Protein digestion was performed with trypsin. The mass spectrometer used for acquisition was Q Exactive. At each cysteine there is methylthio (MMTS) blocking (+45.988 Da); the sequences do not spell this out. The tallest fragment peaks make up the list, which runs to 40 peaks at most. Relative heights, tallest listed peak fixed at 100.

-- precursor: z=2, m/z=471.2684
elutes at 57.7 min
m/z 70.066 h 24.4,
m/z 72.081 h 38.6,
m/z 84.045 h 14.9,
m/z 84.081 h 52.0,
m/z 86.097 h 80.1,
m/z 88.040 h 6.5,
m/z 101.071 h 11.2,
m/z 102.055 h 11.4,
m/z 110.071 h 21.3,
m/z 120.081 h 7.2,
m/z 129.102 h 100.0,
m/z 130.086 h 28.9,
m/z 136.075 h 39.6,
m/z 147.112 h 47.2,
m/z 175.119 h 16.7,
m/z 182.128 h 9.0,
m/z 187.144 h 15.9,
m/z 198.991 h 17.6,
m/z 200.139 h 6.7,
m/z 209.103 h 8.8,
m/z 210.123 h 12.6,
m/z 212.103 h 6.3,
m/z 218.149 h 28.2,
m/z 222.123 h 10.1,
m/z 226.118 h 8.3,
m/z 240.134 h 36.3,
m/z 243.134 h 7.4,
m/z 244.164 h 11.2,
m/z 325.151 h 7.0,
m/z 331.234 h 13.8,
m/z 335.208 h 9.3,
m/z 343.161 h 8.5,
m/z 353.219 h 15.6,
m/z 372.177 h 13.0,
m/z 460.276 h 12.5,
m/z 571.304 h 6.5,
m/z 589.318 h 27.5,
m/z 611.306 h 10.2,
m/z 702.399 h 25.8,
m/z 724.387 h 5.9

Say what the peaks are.
y1 +K = 147.112, y2 +A = 218.149, y3 +I = 331.234, y4 +E = 460.276, y5 +E = 589.318, y6 +I = 702.399, b2 +[Gln->pyro-Glu]-QK = 240.134, b3 +I = 353.219, b5 +EE = 611.306, b6 +I = 724.387, y1-H2O = 129.102, y1-NH3 = 130.086, y2-H2O = 200.139, y5-H2O = 571.304, b2-H2O = 222.123, b3-H2O = 335.208, a1 = 84.045, internal IE = 243.134, internal IEE = 372.177, K-NH3 immonium = 84.081, L/I immonium = 86.097, Q immonium = 101.071, E immonium = 102.055

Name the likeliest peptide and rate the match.
[Gln->pyro-Glu]-QKIEEIAK
Reliability: high
Lower-ranked matches: -

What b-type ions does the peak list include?
b2, b3, b5 and b6.